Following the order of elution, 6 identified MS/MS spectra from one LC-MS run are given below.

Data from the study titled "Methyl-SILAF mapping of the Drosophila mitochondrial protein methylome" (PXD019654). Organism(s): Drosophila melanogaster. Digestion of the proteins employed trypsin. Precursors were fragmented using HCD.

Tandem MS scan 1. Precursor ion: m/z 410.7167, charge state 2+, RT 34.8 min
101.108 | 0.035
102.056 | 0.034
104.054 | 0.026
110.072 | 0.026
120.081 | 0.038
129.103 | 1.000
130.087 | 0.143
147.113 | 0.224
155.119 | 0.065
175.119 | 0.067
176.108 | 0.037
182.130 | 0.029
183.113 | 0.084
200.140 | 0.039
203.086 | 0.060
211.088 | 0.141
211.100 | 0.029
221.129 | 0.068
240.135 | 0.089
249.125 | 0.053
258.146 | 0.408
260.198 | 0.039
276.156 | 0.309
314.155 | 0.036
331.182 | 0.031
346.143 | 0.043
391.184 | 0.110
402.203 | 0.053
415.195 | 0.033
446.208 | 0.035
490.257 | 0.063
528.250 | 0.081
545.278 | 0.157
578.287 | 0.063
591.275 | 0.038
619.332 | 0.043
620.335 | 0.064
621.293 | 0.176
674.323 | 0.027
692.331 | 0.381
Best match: KAMVDEK
Match probability: 99%
Mass error: +3.4 ppm
Ion assignments:
mz,ion
147.11,y1
276.16,y2
391.18,y3
490.26,y4
621.29,y5
692.33,y6
200.14,b2
331.18,b3
545.28,b5
674.32,b6
129.10,y1-H2O
130.09,y1-NH3
258.15,y2-H2O
182.13,b2-H2O
183.11,b2-NH3
314.16,b3-NH3
528.25,b5-NH3
101.11,a1
402.20,parent-NH3++
203.09,int(AM)
346.14,int(MVD)
102.06,Imm-E
104.05,Imm-M

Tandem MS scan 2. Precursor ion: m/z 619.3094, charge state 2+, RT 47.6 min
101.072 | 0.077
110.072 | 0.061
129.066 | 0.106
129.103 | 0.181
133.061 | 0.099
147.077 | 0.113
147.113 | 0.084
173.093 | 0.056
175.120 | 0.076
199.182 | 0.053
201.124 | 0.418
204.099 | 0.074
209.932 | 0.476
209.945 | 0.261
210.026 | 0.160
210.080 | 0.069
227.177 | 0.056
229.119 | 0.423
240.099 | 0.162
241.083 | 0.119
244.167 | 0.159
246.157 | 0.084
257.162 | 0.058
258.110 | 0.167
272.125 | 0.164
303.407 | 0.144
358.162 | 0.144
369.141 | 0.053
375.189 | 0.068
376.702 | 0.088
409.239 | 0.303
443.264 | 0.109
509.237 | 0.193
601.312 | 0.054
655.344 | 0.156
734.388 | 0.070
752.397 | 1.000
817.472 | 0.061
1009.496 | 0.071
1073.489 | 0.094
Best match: VEEQPPDAQPK
Match probability: 99%
Mass error: +4.5 ppm
Ion assignments:
mz,ion
147.11,y1
244.17,y2
443.26,y4
655.34,y6
752.40,y7
376.70,y7++
1009.50,y9
229.12,b2
358.16,b3
129.10,y1-H2O
734.39,y7-H2O
1073.49,b10-H2O
201.12,a2
240.10,int(EQ-H2O)
258.11,int(EQ)
509.24,int(PPDAQ)
101.07,Imm-Q

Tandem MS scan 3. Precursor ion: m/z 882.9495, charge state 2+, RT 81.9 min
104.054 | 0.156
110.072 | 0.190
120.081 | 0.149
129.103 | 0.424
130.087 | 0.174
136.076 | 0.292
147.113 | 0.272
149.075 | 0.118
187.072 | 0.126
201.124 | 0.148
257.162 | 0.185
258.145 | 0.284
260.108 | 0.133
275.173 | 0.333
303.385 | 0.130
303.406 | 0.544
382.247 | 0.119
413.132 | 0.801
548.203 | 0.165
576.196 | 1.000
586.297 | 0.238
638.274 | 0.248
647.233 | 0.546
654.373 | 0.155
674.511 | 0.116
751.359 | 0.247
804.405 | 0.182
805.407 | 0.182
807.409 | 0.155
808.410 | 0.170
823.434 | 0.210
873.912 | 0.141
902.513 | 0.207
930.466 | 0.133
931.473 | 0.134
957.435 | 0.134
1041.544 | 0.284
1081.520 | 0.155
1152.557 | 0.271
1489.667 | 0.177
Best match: KAGGEAVADYNSVIDGAK
Match probability: 90%
Mass error: +8.8 ppm
Ion assignments:
mz,ion
147.11,y1
275.17,y3
1081.52,y10
1152.56,y11
257.16,b3
129.10,y1-H2O
130.09,y1-NH3
201.12,y2-NH3
258.15,y3-NH3
136.08,Imm-Y

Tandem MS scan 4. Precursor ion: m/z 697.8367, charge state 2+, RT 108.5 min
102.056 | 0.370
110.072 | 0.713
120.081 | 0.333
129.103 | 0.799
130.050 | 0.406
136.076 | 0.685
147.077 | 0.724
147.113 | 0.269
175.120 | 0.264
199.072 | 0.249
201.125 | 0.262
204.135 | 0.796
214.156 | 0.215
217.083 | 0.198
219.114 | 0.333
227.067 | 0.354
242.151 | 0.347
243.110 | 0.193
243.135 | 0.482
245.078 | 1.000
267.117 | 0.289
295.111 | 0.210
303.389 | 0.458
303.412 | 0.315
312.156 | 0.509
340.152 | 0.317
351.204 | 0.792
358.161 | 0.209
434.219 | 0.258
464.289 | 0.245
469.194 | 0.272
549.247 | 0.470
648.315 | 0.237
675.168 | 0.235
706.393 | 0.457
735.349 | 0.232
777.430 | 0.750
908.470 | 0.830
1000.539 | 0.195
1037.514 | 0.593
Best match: EDIEMANQLFGK
Match probability: 99%
Mass error: +2.9 ppm
Ion assignments:
mz,ion
147.11,y1
204.14,y2
351.20,y3
464.29,y4
706.39,y6
777.43,y7
908.47,y8
1037.51,y9
245.08,b2
358.16,b3
129.10,y1-H2O
227.07,b2-H2O
340.15,b3-H2O
469.19,b4-H2O
102.06,a1
217.08,a2
214.16,int(QL-CO)
242.15,int(QL)
243.11,int(NQ)
243.14,int(IE)
120.08,Imm-F

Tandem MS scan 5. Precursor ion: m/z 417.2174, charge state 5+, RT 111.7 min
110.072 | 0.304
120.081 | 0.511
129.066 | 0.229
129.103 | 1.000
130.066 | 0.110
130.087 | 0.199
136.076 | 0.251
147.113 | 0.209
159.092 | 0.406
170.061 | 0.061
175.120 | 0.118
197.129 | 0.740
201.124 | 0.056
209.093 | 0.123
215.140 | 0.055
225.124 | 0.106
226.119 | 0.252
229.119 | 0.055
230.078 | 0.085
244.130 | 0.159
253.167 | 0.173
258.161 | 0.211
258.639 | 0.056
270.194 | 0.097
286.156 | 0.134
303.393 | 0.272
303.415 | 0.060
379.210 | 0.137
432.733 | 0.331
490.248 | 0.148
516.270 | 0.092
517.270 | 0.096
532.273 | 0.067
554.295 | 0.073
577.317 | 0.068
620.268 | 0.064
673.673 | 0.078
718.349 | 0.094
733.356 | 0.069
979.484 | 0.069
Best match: EIDKLDNFKDMRPFWK
Match probability: 90%
Mass error: +4.9 ppm
Ion assignments:
mz,ion
147.11,y1
577.32,y4
432.73,y6++
979.48,y7
490.25,y7++
554.30,y8++
129.10,y1-H2O
130.09,y1-NH3
733.36,y11-H2O++
225.12,b2-H2O
215.14,a2
532.27,int(MRPF)
120.08,Imm-F
159.09,Imm-W

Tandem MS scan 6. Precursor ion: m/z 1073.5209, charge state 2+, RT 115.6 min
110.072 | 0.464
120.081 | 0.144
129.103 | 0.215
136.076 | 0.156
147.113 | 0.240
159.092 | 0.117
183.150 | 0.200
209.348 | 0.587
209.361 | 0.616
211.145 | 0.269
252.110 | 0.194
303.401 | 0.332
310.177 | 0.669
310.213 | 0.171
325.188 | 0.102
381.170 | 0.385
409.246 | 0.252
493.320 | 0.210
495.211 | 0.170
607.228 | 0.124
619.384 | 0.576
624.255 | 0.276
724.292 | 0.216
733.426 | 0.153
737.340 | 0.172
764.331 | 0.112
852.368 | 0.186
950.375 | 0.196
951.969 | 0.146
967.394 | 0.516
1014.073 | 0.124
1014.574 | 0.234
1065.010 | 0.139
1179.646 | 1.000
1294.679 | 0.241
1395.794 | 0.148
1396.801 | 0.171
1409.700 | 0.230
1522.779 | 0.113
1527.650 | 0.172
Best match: WGHNELDDPTFTNPLVYK
Match probability: 99%
Mass error: +4.9 ppm
Ion assignments:
mz,ion
147.11,y1
310.18,y2
409.25,y3
619.38,y5
733.43,y6
1179.65,y10
1294.68,y11
1409.70,y12
1522.78,y13
951.97,y16++
381.17,b3
495.21,b4
624.26,b5
737.34,b6
852.37,b7
967.39,b8
1527.65,b13
764.33,b13++
129.10,y1-H2O
607.23,b5-NH3
950.38,b8-NH3
1065.01,parent-NH3++
183.15,int(PL-CO)
211.15,int(PL)
252.11,int(HN)
310.21,int(PLV)
325.19,int(NPL)
110.07,Imm-H
120.08,Imm-F
136.08,Imm-Y
159.09,Imm-W